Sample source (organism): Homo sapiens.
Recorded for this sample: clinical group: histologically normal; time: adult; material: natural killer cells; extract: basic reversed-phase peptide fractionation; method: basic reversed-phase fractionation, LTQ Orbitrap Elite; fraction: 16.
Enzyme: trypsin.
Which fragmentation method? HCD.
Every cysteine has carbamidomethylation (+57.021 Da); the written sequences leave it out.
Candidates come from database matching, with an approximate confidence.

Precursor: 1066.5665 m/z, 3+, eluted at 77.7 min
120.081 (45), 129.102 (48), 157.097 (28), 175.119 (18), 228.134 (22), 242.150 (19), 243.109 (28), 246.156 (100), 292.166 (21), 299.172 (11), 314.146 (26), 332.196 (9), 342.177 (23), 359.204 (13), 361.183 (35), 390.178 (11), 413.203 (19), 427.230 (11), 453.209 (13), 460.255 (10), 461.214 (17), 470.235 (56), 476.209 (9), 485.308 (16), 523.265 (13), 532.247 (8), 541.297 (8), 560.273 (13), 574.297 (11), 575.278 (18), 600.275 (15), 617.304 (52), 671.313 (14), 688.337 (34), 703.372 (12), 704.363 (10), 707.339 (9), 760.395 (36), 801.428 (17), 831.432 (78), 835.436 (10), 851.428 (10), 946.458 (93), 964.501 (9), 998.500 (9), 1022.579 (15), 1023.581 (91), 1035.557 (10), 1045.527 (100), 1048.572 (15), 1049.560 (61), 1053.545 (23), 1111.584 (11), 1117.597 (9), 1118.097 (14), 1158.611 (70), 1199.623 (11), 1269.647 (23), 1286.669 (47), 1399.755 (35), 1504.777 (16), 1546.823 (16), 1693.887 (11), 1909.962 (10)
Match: [+43.0058]-LANQFAIYKPVTDFFLQLVDAGKVDDAR
Match probability: 0.99
Competing matches: -
PTMs: carbamylation on the N-terminus; Bond coverage: 25 of 27; Taxon: Homo sapiens; Precursor neutral mass: 3196.678 Da; Residues whose order the peaks leave open: P10-V11, T12-D13
Interpreted peaks:
* 120.081 = imm F
* 129.102 = a1
* 157.097 = b1
* 175.119 = y1
* 228.134 = b2
* 242.150 = LQ internal
* 243.109 = NQ internal
* 246.156 = y2
* 292.166 = YK internal
* 314.146 = ANQ internal
* 332.196 = FAI internal
* 342.177 = b3
* 361.183 = y3
* 390.178 = NQF internal
* 413.203 = PVTD internal
* 453.209 = b4-NH3
* 460.255 = QFAI internal
* 461.214 = ANQF internal
* 470.235 = b4
* 476.209 = y4
* 523.265 = y10^2
* 560.273 = PVTDF internal
* 575.278 = y5
* 600.275 = b5-NH3
* 617.304 = b5
* 671.313 = b6-NH3
* 688.337 = b6
* 703.372 = y6
* 707.339 = PVTDFF internal
* 760.395 = y7
* 801.428 = b7
* 831.432 = y8
* 946.458 = y9
* 1045.527 = y10
* 1053.545 = y19^2
* 1117.597 = y20^2
* 1118.097 = b19-NH3^2
* 1158.611 = y11
* 1269.647 = y12-NH3
* 1286.669 = y12
* 1399.755 = y13
* 1504.777 = b13
* 1546.823 = y14
* 1693.887 = y15
* 1909.962 = y17